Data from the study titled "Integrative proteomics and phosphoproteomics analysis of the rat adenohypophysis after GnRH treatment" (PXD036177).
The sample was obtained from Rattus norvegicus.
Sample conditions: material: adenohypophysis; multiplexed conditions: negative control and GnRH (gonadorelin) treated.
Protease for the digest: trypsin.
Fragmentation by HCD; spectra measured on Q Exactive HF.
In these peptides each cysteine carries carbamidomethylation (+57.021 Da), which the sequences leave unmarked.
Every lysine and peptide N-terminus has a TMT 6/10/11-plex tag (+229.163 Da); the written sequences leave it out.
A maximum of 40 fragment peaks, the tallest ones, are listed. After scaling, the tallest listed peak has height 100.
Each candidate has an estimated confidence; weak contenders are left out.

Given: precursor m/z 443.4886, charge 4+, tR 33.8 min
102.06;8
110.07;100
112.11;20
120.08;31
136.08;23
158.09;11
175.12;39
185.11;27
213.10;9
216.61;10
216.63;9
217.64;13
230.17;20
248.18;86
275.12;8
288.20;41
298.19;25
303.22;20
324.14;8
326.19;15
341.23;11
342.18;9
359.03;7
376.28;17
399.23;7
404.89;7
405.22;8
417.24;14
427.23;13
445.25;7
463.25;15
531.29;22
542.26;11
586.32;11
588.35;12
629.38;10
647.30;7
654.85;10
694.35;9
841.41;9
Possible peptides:
1. IWYHTFYNELR, probability 0.90
Modified residues: only the fixed ones | Calculated monoisotopic mass: 1769.9092 Da | Protein match: Similar to cytoplasmic beta-actin (Predicted) (Actbl2, A6I5M8) | Taxon: Rattus norvegicus
Peak identities: 175.12 [y1]; 288.20 [y2]; 417.24 [y3]; 531.29 [y4]; 694.35 [y5]; 841.41 [y6]; 158.09 [y1-NH3]; 399.23 [y3-H2O]; 102.06 [immonium E]; 110.07 [immonium H]; 120.08 [immonium F]; 136.08 [immonium Y]; 230.17 [cleaved tag]